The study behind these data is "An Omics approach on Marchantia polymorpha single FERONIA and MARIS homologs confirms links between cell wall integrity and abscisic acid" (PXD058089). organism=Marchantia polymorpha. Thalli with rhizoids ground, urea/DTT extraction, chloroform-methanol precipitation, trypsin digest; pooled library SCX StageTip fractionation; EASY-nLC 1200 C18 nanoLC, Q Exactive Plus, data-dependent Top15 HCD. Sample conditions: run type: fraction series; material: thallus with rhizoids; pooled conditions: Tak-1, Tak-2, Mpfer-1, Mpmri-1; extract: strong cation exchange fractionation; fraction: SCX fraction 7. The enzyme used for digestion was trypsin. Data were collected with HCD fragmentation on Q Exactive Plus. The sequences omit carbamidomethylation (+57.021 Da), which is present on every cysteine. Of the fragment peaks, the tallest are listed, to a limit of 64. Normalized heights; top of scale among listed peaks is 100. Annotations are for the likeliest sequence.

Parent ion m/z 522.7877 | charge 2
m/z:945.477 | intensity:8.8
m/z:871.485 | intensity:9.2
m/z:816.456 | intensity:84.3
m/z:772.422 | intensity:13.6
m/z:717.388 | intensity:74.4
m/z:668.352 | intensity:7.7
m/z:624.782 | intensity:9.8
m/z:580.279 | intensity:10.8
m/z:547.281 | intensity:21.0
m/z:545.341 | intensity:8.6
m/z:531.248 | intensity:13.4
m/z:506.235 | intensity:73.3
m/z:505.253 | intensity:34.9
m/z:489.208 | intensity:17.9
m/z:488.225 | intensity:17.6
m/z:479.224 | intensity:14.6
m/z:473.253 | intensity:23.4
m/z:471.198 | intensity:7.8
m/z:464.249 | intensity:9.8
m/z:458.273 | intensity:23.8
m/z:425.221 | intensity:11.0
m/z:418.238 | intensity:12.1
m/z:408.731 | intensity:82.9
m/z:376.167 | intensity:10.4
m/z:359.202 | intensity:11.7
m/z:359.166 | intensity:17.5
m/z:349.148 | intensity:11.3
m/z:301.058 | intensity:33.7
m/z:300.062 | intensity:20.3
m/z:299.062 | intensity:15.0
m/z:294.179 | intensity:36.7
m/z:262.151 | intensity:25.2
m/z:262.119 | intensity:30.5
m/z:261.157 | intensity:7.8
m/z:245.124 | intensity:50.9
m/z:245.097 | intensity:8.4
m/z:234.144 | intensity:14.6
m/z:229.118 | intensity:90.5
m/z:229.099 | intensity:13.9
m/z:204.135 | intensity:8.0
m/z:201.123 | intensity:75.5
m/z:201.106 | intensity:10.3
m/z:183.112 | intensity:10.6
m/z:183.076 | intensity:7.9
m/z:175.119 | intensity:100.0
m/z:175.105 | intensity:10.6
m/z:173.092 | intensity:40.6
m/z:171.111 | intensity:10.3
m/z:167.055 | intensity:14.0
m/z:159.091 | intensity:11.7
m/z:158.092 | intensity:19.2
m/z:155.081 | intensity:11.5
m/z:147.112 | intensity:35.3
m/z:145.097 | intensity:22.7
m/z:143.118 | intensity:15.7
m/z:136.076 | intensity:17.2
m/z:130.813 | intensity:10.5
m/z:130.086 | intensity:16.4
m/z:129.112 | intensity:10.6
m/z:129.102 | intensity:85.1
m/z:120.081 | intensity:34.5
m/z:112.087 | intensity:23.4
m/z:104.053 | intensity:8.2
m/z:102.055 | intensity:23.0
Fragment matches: 175.119 -> y1 +R; 418.238 -> y3 +KD; 547.281 -> y4 +E; 717.388 -> y6 +GI; 816.456 -> y7 +V; 408.731 -> y7++; 473.253 -> y8++ +E; 229.118 -> b2 +VE; 158.092 -> y1-NH3; 464.249 -> y8-H2O++; 201.123 -> a2; 102.055 -> immonium E; 112.087 -> immonium R-NH3; 129.112 -> immonium R
Call: VEVGIEKDR
Probability correct: 0.99
Alternatives: nothing close
Calculated mass: 1043.5611 Da
Precursor mass error: -0.3 ppm
Cleavages seen: 6 of 8
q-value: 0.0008
Measured neutral mass: 1043.561 Da
Order not shown by the fragments: G4-I5, K7-D8